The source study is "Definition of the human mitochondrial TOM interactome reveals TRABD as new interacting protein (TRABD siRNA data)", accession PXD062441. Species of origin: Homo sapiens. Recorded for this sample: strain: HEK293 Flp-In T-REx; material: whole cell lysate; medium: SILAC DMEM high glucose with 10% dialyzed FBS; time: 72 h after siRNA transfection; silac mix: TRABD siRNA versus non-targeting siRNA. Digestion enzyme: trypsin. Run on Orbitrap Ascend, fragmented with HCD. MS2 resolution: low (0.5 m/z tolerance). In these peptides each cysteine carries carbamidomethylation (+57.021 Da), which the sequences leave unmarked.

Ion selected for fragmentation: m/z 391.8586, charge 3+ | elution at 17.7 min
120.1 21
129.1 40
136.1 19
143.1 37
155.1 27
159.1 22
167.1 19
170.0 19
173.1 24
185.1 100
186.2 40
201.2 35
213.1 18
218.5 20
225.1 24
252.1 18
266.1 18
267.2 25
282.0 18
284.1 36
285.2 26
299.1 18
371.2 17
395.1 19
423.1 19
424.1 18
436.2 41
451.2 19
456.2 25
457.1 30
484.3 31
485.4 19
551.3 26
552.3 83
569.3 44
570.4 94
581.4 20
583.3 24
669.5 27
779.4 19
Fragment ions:
ion	m/z
y1+ +R[+10.0083]	185.1
y2+ +N	299.1
y3+ +H	436.2
y4+ +D	551.3
y6+ +DL	779.4
b2+ +SH	225.1
b3+ +G	282.0
b4+ +I	395.1
y1-H2O+	167.1
Ranking:
1. SHGIDLDHNR[+10.0083] (99%)
Modifications: a heavy SILAC label on R10
Calculated mass: 1172.5562 Da
Precursor mass error: -1.9 ppm
Share of listed intensity explained: 24%
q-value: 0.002
Protein match: Structural maintenance of chromosomes protein 4 (SMC4, Q9NTJ3)
Location: 215-224
Organism: Homo sapiens
Precursor neutral mass: 1172.554 Da
Order taken from the database: S1-H2, D5-L6